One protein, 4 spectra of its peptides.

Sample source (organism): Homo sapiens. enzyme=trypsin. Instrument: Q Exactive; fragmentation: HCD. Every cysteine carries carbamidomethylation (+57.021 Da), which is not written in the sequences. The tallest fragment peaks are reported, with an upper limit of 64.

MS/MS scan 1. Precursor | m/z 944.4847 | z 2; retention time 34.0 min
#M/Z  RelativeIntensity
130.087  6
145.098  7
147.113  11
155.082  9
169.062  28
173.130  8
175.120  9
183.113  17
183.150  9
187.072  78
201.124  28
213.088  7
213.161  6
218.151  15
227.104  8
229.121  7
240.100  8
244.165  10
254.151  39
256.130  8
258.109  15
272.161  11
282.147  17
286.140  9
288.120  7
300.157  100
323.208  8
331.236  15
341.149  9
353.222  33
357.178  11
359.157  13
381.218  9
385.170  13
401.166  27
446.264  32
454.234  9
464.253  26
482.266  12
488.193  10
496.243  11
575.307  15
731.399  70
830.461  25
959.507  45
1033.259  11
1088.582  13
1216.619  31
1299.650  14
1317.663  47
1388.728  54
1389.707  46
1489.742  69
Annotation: 147.113 y1, 218.151 y2, 331.236 y3, 446.264 y4, 575.307 y5, 731.399 y6, 830.461 y7, 959.507 y8, 1216.619 y10, 1317.663 y11, 1489.742 y13, 187.072 b2, 300.157 b3, 130.087 y1-NH3, 201.124 y2-NH3, 1299.650 y11-H2O, 169.062 b2-H2O, 282.147 b3-H2O, 381.218 b4-H2O, 482.266 b5-H2O, 272.161 a3, 213.161 int IV, 229.121 int EV, 240.100 int EQ-H2O, 258.109 int EQ, 286.140 int K(fo)E, 341.149 int TEQ-H2O, 357.178 int QEV, 359.157 int TEQ, 401.166 int K(fo)ED
Candidates, best first:
- EGIVTATEQEVK(fo)EDIAK (0.90)

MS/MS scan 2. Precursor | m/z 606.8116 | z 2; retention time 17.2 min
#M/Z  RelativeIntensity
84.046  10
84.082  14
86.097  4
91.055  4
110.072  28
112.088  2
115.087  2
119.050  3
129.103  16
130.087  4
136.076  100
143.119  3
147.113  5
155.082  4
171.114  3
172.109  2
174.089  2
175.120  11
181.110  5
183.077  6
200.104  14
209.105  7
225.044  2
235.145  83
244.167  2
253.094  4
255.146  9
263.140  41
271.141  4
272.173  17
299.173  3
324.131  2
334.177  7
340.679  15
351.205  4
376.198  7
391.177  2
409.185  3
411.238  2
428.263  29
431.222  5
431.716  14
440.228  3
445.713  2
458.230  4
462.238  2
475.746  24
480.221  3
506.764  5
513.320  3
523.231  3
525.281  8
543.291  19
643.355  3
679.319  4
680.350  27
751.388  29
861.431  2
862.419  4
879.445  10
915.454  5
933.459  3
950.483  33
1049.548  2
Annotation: 175.120 y1, 272.173 y2, 428.263 y3, 543.291 y4, 680.350 y5, 340.679 y5²⁺, 751.388 y6, 376.198 y6²⁺, 879.445 y7, 440.228 y7²⁺, 950.483 y8, 475.746 y8²⁺, 1049.548 y9, 525.281 y9²⁺, 263.140 b2, 334.177 b3, 462.238 b4, 255.146 y2-NH3, 411.238 y3-NH3, 861.431 y7-H2O, 862.419 y7-NH3, 431.222 y7-H2O²⁺, 431.716 y7-NH3²⁺, 933.459 y8-NH3, 235.145 a2, 143.119 int VA-CO, 171.114 int VA, 172.109 int AQ-CO, 181.110 int AH-CO, 200.104 int AQ, 209.105 int AH, 253.094 int HD, 271.141 int AQA, 299.173 int VAQ, 324.131 int AHD, 409.185 int HDK(fo), 480.221 int AHDK(fo), 84.046 imm Q-NH3, 110.072 imm H, 112.088 imm R-NH3, 136.076 imm Y
Candidates, best first:
- YVAQAHDK(fo)PR (0.90)

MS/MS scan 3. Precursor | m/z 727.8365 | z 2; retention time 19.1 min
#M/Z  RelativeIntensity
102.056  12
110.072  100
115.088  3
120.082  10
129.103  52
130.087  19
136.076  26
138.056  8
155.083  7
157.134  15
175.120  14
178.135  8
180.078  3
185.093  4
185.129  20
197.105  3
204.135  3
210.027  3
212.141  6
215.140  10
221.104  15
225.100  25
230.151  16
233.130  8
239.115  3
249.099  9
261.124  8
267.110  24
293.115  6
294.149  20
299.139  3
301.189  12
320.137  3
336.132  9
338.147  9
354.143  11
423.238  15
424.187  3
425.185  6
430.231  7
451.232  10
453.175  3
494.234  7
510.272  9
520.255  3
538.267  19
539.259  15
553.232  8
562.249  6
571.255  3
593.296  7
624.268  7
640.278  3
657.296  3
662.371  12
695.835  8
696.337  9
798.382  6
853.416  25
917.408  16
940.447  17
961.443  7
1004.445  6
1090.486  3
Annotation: 294.149 y2, 494.234 y4, 657.296 y5, 917.408 y7, 1004.445 y8, 571.255 y9²⁺, 185.129 b2, 451.232 b4, 538.267 b5, 798.382 b7, 961.443 b8, 1090.486 b9, 129.103 y1-H2O, 130.087 y1-NH3, 230.151 y2-CH4SO, 301.189 y3-CH4SO, 430.231 y4-CH4SO, 593.296 y5-CH4SO, 853.416 y7-CH4SO, 940.447 y8-CH4SO, 539.259 y9-CH4SO²⁺, 562.249 y9-H2O²⁺, 520.255 b5-H2O, 157.134 a2, 423.238 a4, 510.272 a5, 695.835 parent-CH4SO²⁺, 320.137 int AEH-H2O, 336.132 int EHS-H2O, 338.147 int AEH, 354.143 int EHS, 424.187 int PYY, 553.232 int PYYE, 624.268 int PYYEA, 102.056 imm E, 110.072 imm H, 136.076 imm Y, 696.337 parent-CH4SO²⁺ M+1
Candidates, best first:
- LAEHSPYYEAM(ox)K (0.99)

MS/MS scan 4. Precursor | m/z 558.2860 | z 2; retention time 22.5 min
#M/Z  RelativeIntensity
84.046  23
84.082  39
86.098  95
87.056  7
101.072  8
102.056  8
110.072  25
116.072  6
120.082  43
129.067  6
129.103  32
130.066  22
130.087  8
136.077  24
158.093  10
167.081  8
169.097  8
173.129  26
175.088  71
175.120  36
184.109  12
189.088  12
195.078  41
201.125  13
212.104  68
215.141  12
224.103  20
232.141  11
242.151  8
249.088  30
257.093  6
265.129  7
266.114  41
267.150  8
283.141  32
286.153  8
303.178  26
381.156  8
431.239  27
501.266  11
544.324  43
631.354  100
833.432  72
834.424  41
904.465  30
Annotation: 175.120 y1, 232.141 y2, 303.178 y3, 431.239 y4, 544.324 y5, 631.354 y6, 833.432 y7, 904.465 y8, 501.266 y9²⁺, 212.104 b2, 283.141 b3, 158.093 y1-NH3, 286.153 y3-NH3, 195.078 b2-NH3, 265.129 b3-H2O, 266.114 b3-NH3, 87.056 a1, 184.109 a2, 129.067 int AG, 169.097 int PA, 173.129 int SL-CO, 201.125 int SL, 242.151 int LQ, 84.046 imm Q-NH3, 86.098 imm L/I, 101.072 imm Q
Candidates, best first:
- NPAW(ox)SLQAGR (0.90)

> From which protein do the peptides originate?
Heat shock protein 75 kDa, mitochondrial (TRAP1, Q12931).

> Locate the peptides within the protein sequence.
NPAWSLQAGR (48-57), YVAQAHDKPR (317-326), EGIVTATEQEVKEDIAK (450-466), LAEHSPYYEAMK (507-518).

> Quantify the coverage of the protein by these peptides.
7% of the sequence (49 out of 704 residues).